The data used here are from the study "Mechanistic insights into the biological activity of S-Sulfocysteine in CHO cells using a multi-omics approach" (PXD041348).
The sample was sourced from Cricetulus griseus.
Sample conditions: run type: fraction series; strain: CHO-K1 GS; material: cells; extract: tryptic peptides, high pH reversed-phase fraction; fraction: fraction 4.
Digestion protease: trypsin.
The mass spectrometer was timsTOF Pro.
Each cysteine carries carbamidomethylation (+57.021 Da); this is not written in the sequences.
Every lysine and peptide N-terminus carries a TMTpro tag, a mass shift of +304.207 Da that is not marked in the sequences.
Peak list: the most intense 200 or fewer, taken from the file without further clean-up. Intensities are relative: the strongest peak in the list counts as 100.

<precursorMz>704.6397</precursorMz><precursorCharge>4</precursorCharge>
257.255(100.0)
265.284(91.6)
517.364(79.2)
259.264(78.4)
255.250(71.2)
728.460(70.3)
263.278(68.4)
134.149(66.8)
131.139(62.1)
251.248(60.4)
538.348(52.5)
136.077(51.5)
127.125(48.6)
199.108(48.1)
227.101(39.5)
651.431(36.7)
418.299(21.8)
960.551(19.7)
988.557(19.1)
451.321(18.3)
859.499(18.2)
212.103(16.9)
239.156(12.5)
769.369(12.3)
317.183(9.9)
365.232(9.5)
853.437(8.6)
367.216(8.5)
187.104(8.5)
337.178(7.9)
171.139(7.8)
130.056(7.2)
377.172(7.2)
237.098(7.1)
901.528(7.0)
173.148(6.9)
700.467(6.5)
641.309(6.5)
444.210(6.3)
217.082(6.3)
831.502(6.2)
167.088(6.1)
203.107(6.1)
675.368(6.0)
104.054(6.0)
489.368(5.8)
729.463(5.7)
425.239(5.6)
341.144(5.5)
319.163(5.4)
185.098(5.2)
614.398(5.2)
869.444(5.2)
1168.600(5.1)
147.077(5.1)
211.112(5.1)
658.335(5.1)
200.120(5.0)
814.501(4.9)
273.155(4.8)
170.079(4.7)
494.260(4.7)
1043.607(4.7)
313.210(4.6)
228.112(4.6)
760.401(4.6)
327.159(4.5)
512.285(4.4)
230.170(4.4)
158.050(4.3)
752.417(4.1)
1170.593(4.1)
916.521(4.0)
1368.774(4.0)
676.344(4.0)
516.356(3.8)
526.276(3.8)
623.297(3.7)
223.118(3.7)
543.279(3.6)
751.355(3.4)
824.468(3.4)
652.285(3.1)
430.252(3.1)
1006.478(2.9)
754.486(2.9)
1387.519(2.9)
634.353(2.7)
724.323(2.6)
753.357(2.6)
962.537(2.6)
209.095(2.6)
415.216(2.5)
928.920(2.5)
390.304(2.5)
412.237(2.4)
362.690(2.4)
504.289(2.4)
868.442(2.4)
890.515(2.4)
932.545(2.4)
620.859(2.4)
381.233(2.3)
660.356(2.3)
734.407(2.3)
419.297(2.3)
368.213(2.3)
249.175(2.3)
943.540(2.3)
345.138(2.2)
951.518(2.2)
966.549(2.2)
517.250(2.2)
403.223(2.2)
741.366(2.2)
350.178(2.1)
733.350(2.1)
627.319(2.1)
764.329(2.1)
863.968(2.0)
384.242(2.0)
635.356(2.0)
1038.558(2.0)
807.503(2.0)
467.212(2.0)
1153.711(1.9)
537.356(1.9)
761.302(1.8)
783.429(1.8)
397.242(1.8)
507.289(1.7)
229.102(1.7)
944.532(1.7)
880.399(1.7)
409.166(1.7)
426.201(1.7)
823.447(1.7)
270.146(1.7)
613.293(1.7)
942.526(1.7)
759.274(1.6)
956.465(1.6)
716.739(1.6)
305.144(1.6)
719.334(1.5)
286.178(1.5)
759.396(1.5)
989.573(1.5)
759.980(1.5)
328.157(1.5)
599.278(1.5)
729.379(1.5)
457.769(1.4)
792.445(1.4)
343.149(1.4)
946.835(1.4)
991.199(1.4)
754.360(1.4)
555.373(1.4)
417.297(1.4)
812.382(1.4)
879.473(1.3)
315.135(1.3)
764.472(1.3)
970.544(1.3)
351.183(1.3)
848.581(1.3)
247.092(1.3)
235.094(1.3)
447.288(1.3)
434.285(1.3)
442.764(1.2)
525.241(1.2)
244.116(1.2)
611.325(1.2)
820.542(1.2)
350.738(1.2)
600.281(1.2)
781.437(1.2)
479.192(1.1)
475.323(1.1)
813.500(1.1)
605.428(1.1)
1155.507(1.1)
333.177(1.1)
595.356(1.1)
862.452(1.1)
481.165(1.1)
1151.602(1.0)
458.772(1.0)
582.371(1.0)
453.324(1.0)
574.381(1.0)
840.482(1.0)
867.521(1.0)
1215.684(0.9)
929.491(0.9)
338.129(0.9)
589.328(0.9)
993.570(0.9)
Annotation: [(451.321, "y1 +K"), (538.348, "y2 +S"), (651.431, "y3 +L"), (814.501, "y4 +Y"), (901.528, "y5 +S"), (988.557, "y6 +S"), (1215.684, "y8 +QV"), (418.299, "b1 +L"), (517.364, "b2 +V"), (728.460, "b4 +PN"), (859.499, "b5 +M"), (960.551, "b6 +T"), (434.285, "y1-NH3"), (970.544, "y6-H2O"), (942.526, "b6-H2O"), (390.304, "a1"), (489.368, "a2"), (700.467, "a4"), (831.502, "a5"), (345.138, "internal-SEQ"), (415.216, "internal-EVVS"), (425.239, "internal-PEVV"), (444.210, "internal-VSEQ"), (641.309, "internal-PEVVSE"), (104.054, "M immonium"), (136.077, "Y immonium"), (127.125, "reporter ion"), (131.139, "reporter ion"), (134.149, "reporter ion"), (729.463, "b4+i")]
Peptide candidates:
  LVPNMTPEVVSEQVSSYLSK, 99%
Chemical formula: C113[13C]14H209N25[15N]4O39S; Precursor error: -1.3 ppm; Bonds covered: 12 of 19; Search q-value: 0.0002; From protein: Cytosolic non-specific dipeptidase (Cndp2, G3I692); Location: 344-363; Protein's organism: Cricetulus griseus; Stretches of unproven order: P3-N4, P7-E12, Q13-V14